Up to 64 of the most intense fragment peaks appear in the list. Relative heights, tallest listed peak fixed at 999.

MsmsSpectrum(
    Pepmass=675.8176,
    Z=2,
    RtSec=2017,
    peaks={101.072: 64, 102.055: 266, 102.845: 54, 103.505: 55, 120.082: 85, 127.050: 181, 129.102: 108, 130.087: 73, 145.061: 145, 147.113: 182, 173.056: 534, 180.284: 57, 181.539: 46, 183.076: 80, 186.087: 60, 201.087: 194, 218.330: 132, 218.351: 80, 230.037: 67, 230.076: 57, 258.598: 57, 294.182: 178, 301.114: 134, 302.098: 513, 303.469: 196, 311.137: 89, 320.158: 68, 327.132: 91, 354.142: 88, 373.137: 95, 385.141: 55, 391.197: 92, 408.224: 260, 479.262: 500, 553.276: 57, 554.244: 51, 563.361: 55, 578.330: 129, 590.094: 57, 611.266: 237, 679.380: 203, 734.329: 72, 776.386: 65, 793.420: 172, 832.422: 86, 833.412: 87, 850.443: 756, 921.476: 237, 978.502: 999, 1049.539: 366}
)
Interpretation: GDEAGAGNTVANFK (prob. 0.99)
Formula: C56H87N17O22
Monoisotopic mass: 1349.6212 Da
Bond coverage: 12 of 13
Protein match: LD43819p (Dmel\CG1416, Q9V9Q4)
Organism: Drosophila melanogaster
Measured neutral mass: 1349.621 Da
Residues the ladder does not order: G1-D2
Peak annotations:
imm. E	102.055
imm. F	120.082
y1-H2O	129.102
y1-NH3	130.087
a2	145.061
y1	147.113
b2	173.056
internal EA-H2O	183.076
internal AN	186.087
internal EA	201.087
y2	294.182
b3	302.098
b4	373.137
y3-NH3	391.197
y3	408.224
y4	479.262
y5	578.330
y6	679.380
y7	793.420
y8-NH3	833.412
y8	850.443
y9	921.476
y10	978.502
y11	1049.539

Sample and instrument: The origin of the sample is Drosophila melanogaster. Recorded for this sample: material: cultured cells; medium: Schneider's Drosophila medium; time: 48 h. Cleavage enzyme: trypsin. Fragmentation was carried out by HCD, with Q Exactive HF as the instrument.